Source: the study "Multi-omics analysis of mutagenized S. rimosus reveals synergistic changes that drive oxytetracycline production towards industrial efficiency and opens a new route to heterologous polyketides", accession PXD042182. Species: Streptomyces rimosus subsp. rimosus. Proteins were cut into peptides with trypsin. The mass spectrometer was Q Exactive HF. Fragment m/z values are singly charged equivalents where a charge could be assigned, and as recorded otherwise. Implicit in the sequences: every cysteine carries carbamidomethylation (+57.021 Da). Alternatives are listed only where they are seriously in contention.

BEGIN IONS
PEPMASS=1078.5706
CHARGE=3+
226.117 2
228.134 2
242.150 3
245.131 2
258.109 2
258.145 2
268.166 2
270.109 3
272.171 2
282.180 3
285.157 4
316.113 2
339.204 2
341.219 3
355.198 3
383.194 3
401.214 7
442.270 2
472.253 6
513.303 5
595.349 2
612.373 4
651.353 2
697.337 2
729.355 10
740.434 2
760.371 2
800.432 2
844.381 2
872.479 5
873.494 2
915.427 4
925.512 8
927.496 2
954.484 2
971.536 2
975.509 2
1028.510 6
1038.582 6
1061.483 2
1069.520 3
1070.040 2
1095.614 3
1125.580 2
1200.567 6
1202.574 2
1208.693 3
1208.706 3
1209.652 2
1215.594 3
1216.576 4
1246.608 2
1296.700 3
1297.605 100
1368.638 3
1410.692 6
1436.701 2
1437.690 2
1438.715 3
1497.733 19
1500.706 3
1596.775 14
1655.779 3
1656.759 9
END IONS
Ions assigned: 401.214 -> y(3) +PER, 472.253 -> y(4) +A, 729.355 -> y(6) +QE, 844.381 -> y(7) +D, 915.427 -> y(8) +A, 1028.510 -> y(9) +I, 1200.567 -> y(11) +GD, 1297.605 -> y(12) +P, 1410.692 -> y(13) +L, 1497.733 -> y(14) +S, 1596.775 -> y(15) +V, 1070.040 -> y(21)^2+, 341.219 -> b(3) +VLQ, 442.270 -> b(4) +T, 513.303 -> b(5) +A, 612.373 -> b(6) +V, 740.434 -> b(7) +Q, 925.512 -> b(9) +NA, 1038.582 -> b(10) +I, 1095.614 -> b(11) +G, 1208.693 -> b(12) +L, 697.337 -> y(13)-NH3^2+, 1438.715 -> y(29)-NH3^2+, 595.349 -> b(6)-NH3, 228.134 -> int(VQ), 242.150 -> int(LQ), 258.109 -> int(QE), 258.145 -> int(GLS), 268.166 -> int(LPG), 270.109 -> int(PGD), 355.198 -> int(SLPG), 383.194 -> int(LPGD)
Likeliest peptide: VLQTAVQNAIGLSGVSVVSLPGDIADQEAPER
Assignment confidence: near certain
Modified residues: none
Molecular formula: C139H233N39O49
Theoretical neutral mass: 3232.6939 Da
Mass error: -1.2 ppm
Matched intensity: 75%
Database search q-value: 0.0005
Protein match: Pyruvate dehydrogenase (Ubiquinone) (poxB, A0ABY3YVT6)